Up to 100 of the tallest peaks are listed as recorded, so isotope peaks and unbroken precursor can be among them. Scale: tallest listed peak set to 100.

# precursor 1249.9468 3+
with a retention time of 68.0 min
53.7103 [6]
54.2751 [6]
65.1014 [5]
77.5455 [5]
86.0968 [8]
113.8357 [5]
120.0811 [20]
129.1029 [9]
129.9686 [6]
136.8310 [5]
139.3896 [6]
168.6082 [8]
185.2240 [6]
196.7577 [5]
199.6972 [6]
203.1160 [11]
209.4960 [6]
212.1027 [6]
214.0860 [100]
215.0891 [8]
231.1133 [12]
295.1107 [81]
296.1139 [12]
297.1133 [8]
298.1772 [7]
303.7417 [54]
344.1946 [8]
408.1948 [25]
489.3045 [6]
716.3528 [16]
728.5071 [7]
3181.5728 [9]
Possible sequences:
- FM[Oxidation]LPNAEYLIHQPMGGAAGGTQQTDMAIIADQLTK: 60%
Neutral mass: 3746.819 Da
Peaks accounted for: 86.10 (imm(L/I)); 120.08 (imm(F)); 129.10 (y1-H2O); 231.11 (b2-CH4SO); 295.11 (b2); 296.11 (b2 iso1); 344.19 (b3-CH4SO); 408.19 (b3); 489.30 (y4)

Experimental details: Species sampled: Fructobacillus tropaeoli. Recorded for this sample: strain: CRL 2034; material: cell-free extract; medium: MRSf; time: 24 h growth; extract: size-exclusion chromatography selenium peak fraction, trypsin digest. Protease: trypsin. These are HCD spectra acquired on Q Exactive HF.